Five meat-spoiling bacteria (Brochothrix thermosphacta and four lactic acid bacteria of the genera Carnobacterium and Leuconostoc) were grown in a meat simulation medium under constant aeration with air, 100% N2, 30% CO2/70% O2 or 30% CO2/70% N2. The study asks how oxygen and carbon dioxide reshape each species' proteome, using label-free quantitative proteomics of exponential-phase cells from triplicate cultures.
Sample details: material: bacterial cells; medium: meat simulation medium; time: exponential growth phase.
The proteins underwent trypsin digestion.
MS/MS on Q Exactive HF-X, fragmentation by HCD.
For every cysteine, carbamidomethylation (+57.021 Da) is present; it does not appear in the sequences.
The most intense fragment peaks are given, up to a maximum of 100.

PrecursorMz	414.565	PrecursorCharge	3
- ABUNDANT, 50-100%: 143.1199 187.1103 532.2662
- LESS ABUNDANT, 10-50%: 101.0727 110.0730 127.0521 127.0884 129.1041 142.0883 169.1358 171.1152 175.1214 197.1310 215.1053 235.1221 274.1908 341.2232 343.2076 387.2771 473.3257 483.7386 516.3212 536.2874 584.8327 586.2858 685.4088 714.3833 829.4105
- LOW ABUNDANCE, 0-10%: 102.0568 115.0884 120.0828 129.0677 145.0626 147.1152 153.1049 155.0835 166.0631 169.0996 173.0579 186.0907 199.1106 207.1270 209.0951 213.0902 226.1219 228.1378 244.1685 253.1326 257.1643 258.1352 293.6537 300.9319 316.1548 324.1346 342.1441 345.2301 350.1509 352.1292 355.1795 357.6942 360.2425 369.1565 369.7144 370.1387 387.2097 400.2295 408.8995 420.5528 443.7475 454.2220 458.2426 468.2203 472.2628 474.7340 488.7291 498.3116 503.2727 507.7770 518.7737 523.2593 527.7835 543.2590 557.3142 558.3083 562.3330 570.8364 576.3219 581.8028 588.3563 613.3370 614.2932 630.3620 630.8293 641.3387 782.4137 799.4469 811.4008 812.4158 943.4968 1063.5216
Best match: GLGAGSNPDIGRK
Confidence: very high, 99%
Alternative assignments: none in contention
PTMs: none
Protein match: Cell division protein FtsZ (ftsZ, A0AAW9K2R4)
Taxon: Carnobacterium maltaromaticum
Measured neutral mass: 1240.673 Da
Residues whose order the peaks leave open: G1-L2, G11-R12
Interpreted peaks:
129.1041	y1-H2O
143.1199	a2
147.1152	y1
153.1049	b2-H2O
171.1152	b2
186.0907	internal-GAG
228.1378	b3
343.2076	y6(2+)
360.2425	y3
400.2295	y7(2+)
443.7475	y8(2+)
472.2628	y9(2+)
473.3257	y4
507.7770	y10(2+)
536.2874	y11(2+)
588.3563	y5
685.4088	y6
799.4469	y7